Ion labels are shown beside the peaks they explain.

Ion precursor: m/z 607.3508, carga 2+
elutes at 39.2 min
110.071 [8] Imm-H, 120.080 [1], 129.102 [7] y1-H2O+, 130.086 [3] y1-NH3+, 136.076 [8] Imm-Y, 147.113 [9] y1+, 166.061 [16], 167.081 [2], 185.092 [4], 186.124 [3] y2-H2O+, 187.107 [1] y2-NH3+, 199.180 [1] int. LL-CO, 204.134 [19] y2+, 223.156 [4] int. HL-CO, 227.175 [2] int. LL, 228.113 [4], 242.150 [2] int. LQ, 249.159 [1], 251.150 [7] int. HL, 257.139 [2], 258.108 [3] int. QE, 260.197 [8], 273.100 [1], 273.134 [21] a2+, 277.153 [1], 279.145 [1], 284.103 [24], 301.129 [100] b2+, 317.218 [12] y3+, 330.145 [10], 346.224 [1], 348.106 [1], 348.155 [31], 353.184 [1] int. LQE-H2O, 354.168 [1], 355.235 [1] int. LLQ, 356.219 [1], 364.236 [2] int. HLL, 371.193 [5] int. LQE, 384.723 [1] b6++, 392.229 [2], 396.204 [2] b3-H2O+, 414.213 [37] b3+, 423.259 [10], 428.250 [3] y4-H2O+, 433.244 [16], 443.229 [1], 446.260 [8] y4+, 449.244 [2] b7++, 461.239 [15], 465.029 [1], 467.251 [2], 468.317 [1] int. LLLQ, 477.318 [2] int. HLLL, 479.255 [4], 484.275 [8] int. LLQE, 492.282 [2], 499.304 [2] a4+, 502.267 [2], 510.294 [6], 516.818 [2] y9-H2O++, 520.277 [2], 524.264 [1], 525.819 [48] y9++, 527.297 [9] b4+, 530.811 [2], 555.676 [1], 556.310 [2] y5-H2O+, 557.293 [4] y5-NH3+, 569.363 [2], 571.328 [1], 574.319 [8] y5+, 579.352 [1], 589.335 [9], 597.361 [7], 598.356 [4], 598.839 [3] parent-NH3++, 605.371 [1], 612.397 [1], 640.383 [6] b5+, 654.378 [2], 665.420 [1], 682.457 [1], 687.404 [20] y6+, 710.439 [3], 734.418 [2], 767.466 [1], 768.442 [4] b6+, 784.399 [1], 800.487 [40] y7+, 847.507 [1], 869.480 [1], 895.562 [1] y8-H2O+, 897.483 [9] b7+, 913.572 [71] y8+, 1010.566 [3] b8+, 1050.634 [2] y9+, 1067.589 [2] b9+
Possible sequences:
1) YHLLLQELGK (99%)
PTMs: none
Calculated mass: 1212.6867 Da
Precursor mass error: +0.3 ppm
Share of listed intensity explained: 70%
Neutral mass: 1212.687 Da

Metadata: Experimental condition: run type: standard. The fragments were produced by HCD. Origin: chemical peptide synthesis.